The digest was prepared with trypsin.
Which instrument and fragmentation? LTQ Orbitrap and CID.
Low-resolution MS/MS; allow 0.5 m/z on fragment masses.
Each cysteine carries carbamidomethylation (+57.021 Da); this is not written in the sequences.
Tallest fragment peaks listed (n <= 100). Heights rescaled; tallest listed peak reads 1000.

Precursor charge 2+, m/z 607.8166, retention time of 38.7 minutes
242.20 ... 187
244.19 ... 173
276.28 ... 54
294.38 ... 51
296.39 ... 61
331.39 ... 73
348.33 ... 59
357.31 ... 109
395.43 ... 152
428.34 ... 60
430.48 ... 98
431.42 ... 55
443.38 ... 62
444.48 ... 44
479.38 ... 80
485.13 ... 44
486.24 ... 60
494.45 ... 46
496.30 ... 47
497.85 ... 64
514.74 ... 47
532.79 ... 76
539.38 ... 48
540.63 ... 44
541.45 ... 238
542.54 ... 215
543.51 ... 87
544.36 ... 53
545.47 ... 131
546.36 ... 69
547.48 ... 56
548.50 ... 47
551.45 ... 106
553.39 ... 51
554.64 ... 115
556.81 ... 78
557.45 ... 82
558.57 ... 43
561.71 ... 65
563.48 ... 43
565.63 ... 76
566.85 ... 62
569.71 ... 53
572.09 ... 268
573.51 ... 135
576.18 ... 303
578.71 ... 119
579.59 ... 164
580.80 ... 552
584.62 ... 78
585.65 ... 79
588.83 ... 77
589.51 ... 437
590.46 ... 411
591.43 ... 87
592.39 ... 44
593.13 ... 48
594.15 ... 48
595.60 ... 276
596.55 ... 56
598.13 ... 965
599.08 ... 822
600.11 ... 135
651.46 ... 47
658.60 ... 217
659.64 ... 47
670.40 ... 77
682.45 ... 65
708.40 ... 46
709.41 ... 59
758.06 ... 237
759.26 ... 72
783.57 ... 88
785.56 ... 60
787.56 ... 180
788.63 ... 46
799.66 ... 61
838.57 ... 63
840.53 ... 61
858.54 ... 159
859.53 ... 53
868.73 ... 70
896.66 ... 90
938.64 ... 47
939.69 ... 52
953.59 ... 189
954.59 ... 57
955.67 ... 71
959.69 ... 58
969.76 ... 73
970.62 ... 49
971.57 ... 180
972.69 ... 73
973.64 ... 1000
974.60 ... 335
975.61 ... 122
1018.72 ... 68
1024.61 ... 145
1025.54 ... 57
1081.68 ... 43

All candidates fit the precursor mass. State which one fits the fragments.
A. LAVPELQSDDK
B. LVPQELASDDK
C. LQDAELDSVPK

Chosen: C (LQDAELDSVPK).

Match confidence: almost certain
Annotation: y2 = 244.19 | y4 = 430.48 | y5 = 545.47 | y6 = 658.60 | y7 = 787.56 | y8 = 858.54 | y9 = 973.64 | y10^2 = 551.45 | b2 = 242.20 | b3 = 357.31 | b4 = 428.34 | b5 = 557.45 | b6 = 670.40 | b7 = 785.56 | b9 = 971.57 | y8-18 = 840.53 | b5-18 = 539.38 | b9-18 = 953.59 | y6+i = 659.64 | y7+i = 788.63 | y8+i = 859.53 | b9+i = 972.69 | y9+i = 974.60